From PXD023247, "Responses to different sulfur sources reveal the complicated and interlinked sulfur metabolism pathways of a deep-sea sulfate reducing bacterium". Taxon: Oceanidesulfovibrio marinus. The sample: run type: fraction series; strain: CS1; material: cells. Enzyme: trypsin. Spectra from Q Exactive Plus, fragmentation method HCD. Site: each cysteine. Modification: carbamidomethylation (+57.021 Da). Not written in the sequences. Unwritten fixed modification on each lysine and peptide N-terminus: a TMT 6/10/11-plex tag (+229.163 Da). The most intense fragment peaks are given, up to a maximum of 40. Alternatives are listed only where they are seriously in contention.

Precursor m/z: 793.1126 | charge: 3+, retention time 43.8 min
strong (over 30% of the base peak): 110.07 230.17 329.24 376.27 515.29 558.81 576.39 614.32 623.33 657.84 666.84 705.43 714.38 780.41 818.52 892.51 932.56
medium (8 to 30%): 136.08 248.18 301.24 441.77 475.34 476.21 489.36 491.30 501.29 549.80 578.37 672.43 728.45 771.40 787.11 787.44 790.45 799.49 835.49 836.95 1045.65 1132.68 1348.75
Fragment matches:
* 376.27 = y1 +K
* 475.34 = y2 +V
* 576.39 = y3 +T
* 705.43 = y4 +E
* 818.52 = y5 +I
* 932.56 = y6 +N
* 1045.65 = y7 +I
* 1132.68 = y8 +S
* 1348.75 = y10 +SE
* 329.24 = b1 +V
* 672.43 = b4 +PVF
* 835.49 = b5 +Y
* 892.51 = b6 +G
* 515.29 = b7²⁺ +H
* 558.81 = b8²⁺ +S
* 623.33 = b9²⁺ +E
* 666.84 = b10²⁺ +S
* 780.41 = b12²⁺ +IN
* 836.95 = b13²⁺ +I
* 549.80 = b8-H2O²⁺
* 614.32 = b9-H2O²⁺
* 657.84 = b10-H2O²⁺
* 714.38 = b11-H2O²⁺
* 771.40 = b12-H2O²⁺
* 301.24 = a1
* 787.11 = precursor-H2O³⁺
* 787.44 = precursor-NH3³⁺
* 110.07 = H immonium
* 136.08 = Y immonium
* 230.17 = whole tag
Proposed peptide: VPVFYGHSESINIETVK
Certainty: secure
Modifications: only the fixed ones
Formula: C104[13C]8H175N23[15N]2O31
Mass error: +2.7 ppm
Matched intensity: 88%
Bond coverage: 14 of 16
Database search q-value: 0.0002
Residues the ladder does not order: P2-F4